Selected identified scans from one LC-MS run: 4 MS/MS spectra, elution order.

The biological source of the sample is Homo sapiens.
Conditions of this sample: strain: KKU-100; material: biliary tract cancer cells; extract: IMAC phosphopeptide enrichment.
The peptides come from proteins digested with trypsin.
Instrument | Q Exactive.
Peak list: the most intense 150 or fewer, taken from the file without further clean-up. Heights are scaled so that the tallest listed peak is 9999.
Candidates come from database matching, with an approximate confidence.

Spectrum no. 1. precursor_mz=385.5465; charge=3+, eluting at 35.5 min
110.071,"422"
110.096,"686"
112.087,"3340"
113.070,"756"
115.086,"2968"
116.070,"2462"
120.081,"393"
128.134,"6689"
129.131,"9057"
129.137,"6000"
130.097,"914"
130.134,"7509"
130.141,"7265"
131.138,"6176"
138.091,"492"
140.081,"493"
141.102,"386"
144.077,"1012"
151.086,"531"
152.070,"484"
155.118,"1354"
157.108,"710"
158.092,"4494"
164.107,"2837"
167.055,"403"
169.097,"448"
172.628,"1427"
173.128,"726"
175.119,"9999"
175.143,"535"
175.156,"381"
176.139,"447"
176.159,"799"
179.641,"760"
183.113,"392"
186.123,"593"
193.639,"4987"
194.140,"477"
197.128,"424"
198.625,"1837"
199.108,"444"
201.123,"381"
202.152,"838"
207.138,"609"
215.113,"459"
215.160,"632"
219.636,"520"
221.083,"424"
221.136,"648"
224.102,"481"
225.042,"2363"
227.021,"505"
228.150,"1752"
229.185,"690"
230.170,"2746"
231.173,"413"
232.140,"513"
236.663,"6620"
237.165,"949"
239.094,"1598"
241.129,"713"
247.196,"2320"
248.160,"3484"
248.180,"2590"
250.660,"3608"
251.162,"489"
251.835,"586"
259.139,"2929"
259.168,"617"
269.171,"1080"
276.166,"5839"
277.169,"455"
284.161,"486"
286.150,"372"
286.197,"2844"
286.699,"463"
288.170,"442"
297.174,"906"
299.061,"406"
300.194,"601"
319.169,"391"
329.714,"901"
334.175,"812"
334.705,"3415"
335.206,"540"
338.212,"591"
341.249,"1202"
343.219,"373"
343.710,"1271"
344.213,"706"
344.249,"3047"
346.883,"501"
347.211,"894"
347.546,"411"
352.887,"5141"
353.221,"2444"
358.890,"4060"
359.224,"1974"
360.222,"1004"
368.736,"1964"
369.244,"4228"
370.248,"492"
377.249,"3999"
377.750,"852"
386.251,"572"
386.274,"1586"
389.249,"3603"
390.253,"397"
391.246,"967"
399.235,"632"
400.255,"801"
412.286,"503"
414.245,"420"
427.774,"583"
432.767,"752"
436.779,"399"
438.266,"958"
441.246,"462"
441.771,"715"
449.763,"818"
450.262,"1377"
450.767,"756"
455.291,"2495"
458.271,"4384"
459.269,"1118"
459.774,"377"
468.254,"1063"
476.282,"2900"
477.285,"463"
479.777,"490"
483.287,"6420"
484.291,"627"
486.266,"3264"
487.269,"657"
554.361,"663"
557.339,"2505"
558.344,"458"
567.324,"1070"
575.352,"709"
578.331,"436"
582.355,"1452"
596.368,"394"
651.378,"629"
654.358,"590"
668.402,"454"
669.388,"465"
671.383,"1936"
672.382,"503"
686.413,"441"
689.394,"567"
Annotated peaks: {"175.119": "y1+", "129.131": "reporter", "130.134": "reporter", "130.141": "reporter", "128.134": "reporter", "483.287": "b2-NH3+", "131.138": "reporter", "129.137": "reporter", "276.166": "y2+", "352.887": "p-H3PO4+++", "193.639": "b1++", "158.092": "y1-NH3+", "458.271": "y4-H3PO4+", "250.660": "b2++", "389.249": "y3+", "334.705": "b4-H3PO4++", "112.087": "Imm-R-NH3", "259.139": "y2-NH3+", "230.170": "whole tag", "557.339": "y5-H3PO4+", "353.221": "p-H3PO4+++ iso1", "671.383": "y6-H3PO4+", "582.355": "b3-NH3+", "391.246": "b5-H3PO4++", "441.771": "b6-H3PO4++", "157.108": "y1-H2O+", "484.291": "b2-NH3+ iso1", "300.194": "b3++", "186.123": "y3-H2O++", "335.206": "b4-H3PO4++ iso1", "672.382": "y6-H3PO4+ iso1", "251.162": "b2++ iso1", "194.140": "b1++ iso1", "558.344": "y5-H3PO4+ iso1", "277.169": "y2+ iso1", "668.402": "b4-H3PO4+", "231.173": "whole tag iso1", "390.253": "y3+ iso1"}
Assignment: [+229.1629]-RNVS[+79.9663]LTR
Match probability: 99%
Error: +0.4 ppm

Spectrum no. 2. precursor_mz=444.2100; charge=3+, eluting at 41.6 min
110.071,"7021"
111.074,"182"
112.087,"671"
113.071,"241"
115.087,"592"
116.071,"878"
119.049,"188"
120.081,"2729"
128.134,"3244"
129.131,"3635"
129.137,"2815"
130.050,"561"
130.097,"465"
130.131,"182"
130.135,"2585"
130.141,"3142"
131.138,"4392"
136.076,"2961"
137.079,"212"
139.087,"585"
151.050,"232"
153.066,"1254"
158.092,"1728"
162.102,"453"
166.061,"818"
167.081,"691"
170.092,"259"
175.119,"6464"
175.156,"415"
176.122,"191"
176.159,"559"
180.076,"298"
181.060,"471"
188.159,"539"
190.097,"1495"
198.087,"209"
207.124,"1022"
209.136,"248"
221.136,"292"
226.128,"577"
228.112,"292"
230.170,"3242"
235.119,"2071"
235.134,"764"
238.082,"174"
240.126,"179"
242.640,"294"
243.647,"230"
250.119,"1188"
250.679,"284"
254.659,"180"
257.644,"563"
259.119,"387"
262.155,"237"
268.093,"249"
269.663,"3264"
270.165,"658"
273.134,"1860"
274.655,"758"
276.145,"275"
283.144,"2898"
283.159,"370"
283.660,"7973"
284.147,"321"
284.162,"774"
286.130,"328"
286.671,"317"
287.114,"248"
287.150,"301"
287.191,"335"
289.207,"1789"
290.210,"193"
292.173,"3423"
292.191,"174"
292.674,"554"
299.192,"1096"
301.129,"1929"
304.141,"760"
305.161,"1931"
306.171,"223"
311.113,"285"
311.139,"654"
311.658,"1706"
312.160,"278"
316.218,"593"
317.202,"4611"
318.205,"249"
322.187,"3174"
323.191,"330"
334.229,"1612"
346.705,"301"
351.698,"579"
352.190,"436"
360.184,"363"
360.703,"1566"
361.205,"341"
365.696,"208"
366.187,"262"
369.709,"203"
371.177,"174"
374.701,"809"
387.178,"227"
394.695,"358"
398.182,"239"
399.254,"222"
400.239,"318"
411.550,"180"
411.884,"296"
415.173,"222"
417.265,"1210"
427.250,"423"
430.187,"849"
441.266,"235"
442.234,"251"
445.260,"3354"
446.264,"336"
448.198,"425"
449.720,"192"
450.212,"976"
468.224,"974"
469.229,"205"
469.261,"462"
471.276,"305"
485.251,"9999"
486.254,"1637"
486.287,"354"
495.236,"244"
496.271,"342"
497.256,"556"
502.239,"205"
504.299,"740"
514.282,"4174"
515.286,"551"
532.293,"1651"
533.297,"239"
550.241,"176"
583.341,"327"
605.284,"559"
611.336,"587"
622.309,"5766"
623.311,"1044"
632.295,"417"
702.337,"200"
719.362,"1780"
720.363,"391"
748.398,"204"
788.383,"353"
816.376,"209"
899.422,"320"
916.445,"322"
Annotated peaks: {"485.251": "y3+", "110.071": "Imm-H", "175.119": "y1+", "622.309": "y4+", "317.202": "b1+", "131.138": "reporter", "514.282": "b3-H3PO4+", "129.131": "reporter", "128.134": "reporter", "230.170": "whole tag", "322.187": "y2+", "130.141": "reporter", "136.076": "Imm-Y", "283.144": "internal-YF-CO", "129.137": "reporter", "120.081": "Imm-F", "130.135": "reporter", "235.119": "internal-PH", "305.161": "y2-NH3+", "301.129": "internal-HY", "273.134": "internal-HY-CO", "289.207": "a1+", "719.362": "y5+", "158.092": "y1-NH3+", "311.658": "y4++", "486.254": "y3+ iso1", "417.265": "a2+", "623.311": "y4+ iso1", "207.124": "internal-PH-CO", "468.224": "y3-NH3+", "374.701": "b5-H3PO4++", "112.087": "Imm-R-NH3", "311.139": "internal-YF", "611.336": "b4-H3PO4+", "605.284": "y4-NH3+", "515.286": "b3-H3PO4+ iso1", "448.198": "internal-HYF", "427.250": "b2-H2O+", "720.363": "y5+ iso1", "360.184": "y5++", "394.695": "y6-H3PO4++", "788.383": "y6-H3PO4+", "323.191": "y2+ iso1", "916.445": "y7-H3PO4+", "284.147": "internal-YF-CO iso1", "312.160": "y4++ iso1", "318.205": "b1+ iso1", "398.182": "internal-PHY", "415.173": "b5-NH3++", "137.079": "Imm-Y iso1", "469.229": "y3-NH3+ iso1", "748.398": "b5-H3PO4+", "702.337": "y5-NH3+", "290.210": "a1+ iso1", "176.122": "y1+ iso1", "111.074": "Imm-H iso1", "130.131": "reporter", "411.550": "p-H3PO4+++"}
Assignment: [+229.1629]-SQS[+79.9663]PHYFR
Match probability: 99%
Error: +0.9 ppm

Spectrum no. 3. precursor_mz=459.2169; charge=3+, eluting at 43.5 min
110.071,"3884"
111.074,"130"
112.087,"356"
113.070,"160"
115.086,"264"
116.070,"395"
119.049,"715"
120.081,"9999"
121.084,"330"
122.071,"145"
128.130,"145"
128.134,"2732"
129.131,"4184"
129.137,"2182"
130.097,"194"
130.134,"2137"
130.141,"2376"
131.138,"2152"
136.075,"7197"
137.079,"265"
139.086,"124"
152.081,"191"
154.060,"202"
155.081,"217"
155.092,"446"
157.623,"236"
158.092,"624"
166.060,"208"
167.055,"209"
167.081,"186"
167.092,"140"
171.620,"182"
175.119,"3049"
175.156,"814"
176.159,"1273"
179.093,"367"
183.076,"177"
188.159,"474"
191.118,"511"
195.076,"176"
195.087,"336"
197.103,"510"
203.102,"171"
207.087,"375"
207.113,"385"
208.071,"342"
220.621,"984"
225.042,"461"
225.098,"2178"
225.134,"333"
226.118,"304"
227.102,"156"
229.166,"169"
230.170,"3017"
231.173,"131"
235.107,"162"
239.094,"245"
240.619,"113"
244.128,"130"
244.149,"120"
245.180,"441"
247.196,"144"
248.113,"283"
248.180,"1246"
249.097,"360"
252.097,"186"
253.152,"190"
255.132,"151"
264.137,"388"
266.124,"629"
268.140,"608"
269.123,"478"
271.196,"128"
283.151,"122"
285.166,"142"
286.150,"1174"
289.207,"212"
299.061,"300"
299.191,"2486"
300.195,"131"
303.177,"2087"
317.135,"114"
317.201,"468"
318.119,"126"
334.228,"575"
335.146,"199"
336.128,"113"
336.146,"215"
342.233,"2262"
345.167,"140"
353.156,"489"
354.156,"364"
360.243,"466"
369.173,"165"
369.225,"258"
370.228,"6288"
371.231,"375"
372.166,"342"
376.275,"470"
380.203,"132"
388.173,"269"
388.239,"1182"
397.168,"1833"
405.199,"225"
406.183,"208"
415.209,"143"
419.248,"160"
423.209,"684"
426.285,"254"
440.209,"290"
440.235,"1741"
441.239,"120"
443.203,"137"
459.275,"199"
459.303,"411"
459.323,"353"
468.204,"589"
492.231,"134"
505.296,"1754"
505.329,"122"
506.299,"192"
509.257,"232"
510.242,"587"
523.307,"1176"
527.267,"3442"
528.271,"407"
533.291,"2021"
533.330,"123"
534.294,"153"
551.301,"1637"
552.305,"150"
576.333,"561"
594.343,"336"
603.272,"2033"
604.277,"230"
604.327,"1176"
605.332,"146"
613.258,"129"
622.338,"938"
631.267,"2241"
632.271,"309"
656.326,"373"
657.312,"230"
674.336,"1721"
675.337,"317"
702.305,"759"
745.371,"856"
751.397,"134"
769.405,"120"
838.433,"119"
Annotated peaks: {"120.081": "Imm-F", "136.075": "Imm-Y", "370.228": "b2-H3PO4+", "129.131": "reporter", "110.071": "Imm-H", "527.267": "y4+", "175.119": "y1+", "230.170": "whole tag", "128.134": "reporter", "130.141": "reporter", "631.267": "b3+", "129.137": "reporter", "225.098": "internal-SH", "131.138": "reporter", "130.134": "reporter", "303.177": "y2+", "603.272": "a3+", "533.291": "b3-H3PO4+", "397.168": "b1+", "440.235": "y3+", "674.336": "y5+", "604.327": "b4-H3PO4+", "286.150": "y2-NH3+", "220.621": "y3++", "745.371": "y6+", "702.305": "b4+", "423.209": "y3-NH3+", "266.124": "internal-HQ", "158.092": "y1-NH3+", "468.204": "b2+", "510.242": "y4-NH3+", "197.103": "internal-SH-CO", "353.156": "internal-SHQ", "528.271": "y4+ iso1", "264.137": "y4++", "207.113": "internal-AY-CO", "207.087": "internal-SH-H2O", "371.231": "b2-H3PO4+ iso1", "656.326": "y5-H2O+", "354.156": "internal-FSH-H2O", "112.087": "Imm-R-NH3", "372.166": "internal-FSH", "121.084": "Imm-F iso1", "675.337": "y5+ iso1", "632.271": "b3+ iso1", "440.209": "a2+", "137.079": "Imm-Y iso1", "509.257": "y4-H2O+", "604.277": "a3+ iso1", "657.312": "y5-NH3+", "335.146": "internal-SHQ-H2O", "369.173": "a1+", "235.107": "internal-AY", "534.294": "b3-H3PO4+ iso1", "255.132": "y4-H2O++", "605.332": "b4-H3PO4+ iso1", "128.130": "reporter", "285.166": "y2-H2O+", "443.203": "internal-AFSH", "751.397": "b5-H3PO4+", "231.173": "whole tag iso1", "111.074": "Imm-H iso1", "613.258": "b3-H2O+", "441.239": "y3+ iso1", "838.433": "b6-H3PO4+"}
Assignment: [+229.1629]-S[+79.9663]AYAFSHQR
Match probability: 99%
Error: +0.3 ppm

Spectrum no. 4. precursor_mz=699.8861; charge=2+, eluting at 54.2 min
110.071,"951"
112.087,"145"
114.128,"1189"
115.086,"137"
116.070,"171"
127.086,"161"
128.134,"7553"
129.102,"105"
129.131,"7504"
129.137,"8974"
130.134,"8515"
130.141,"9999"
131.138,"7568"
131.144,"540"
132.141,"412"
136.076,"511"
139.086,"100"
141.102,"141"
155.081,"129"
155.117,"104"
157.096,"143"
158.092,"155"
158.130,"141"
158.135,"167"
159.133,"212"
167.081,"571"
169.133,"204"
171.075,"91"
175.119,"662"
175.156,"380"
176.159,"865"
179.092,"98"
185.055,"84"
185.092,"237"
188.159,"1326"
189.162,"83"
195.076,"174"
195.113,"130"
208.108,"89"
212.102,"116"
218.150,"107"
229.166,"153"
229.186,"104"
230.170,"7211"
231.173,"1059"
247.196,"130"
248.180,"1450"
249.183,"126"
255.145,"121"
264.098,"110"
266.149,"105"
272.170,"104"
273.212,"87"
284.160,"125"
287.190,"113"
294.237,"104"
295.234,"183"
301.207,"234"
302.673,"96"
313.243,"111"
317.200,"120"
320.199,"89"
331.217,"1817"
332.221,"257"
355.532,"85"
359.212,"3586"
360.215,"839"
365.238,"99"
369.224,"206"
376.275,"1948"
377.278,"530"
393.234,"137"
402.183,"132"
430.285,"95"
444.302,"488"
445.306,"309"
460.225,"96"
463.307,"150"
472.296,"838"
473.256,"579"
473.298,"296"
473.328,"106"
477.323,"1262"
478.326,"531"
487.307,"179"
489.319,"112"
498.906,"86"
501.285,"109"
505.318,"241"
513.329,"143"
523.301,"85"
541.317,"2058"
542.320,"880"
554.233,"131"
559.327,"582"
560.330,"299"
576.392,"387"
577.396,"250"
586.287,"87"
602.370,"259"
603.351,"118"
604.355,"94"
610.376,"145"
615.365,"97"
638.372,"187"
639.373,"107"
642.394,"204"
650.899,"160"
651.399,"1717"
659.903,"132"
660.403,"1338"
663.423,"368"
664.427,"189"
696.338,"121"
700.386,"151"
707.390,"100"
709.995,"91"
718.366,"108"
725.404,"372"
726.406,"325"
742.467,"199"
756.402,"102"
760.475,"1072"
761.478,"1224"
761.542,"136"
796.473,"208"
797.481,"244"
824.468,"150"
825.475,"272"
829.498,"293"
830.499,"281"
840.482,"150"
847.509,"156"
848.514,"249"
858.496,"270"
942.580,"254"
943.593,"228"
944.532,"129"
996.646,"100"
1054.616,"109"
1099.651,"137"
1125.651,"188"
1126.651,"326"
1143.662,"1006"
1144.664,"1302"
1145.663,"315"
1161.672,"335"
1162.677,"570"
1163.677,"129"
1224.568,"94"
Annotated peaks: {"130.141": "reporter", "129.137": "reporter", "130.134": "reporter", "131.138": "reporter", "128.134": "reporter", "129.131": "reporter", "230.170": "whole tag", "359.212": "b1+", "541.317": "b3-H3PO4+", "376.275": "y1+", "331.217": "a1+", "477.323": "y2+", "760.475": "y5+", "231.173": "whole tag iso1", "542.320": "b3-H3PO4+ iso1", "360.215": "b1+ iso1", "472.296": "b2+", "131.144": "reporter", "478.326": "y2+ iso1", "377.278": "y1+ iso1", "444.302": "a2+", "132.141": "reporter iso1", "576.392": "y3+", "725.404": "b5-H3PO4+", "663.423": "y4+", "726.406": "b5-H3PO4+ iso1", "445.306": "a2+ iso1", "473.298": "b2+ iso1", "829.498": "y6-H3PO4+", "830.499": "y6-H3PO4+ iso1", "332.221": "a1+ iso1", "942.580": "y7-H3PO4+", "577.396": "y3+ iso1", "742.467": "y5-H2O+", "664.427": "y4+ iso1", "638.372": "b4-H3PO4+", "650.899": "p-H3PO4++", "824.468": "b6-H3PO4+", "284.160": "internal-PSV", "639.373": "b4-H3PO4+ iso1", "266.149": "internal-PSV-H2O"}
Assignment: [+229.1629]-EIS[+79.9663]PSVTK[+229.1629]
Match probability: 99%
Error: +0.3 ppm